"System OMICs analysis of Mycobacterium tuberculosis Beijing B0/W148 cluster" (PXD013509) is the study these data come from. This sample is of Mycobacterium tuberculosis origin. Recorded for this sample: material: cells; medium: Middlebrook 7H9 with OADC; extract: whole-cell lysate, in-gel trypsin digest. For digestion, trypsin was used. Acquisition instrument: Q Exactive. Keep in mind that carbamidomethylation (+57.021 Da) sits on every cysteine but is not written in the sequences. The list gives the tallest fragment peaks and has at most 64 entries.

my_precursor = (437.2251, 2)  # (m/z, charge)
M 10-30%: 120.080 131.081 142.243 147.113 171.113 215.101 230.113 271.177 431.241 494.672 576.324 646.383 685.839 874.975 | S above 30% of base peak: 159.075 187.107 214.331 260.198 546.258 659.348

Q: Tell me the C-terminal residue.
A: R, that is, arginine.

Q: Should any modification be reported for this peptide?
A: No modifications to list.

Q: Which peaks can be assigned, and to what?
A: [(431.241, "y3 +QQR"), (546.258, "y4 +D"), (659.348, "y5 +L"), (215.101, "b2 +DV"), (187.107, "a2")]

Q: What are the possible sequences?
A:
1. DVLDQQR (95%)

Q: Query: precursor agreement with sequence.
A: m/z calculated: 437.2249. Resulting error: +0.5 ppm.

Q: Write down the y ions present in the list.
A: y3, y4 and y5.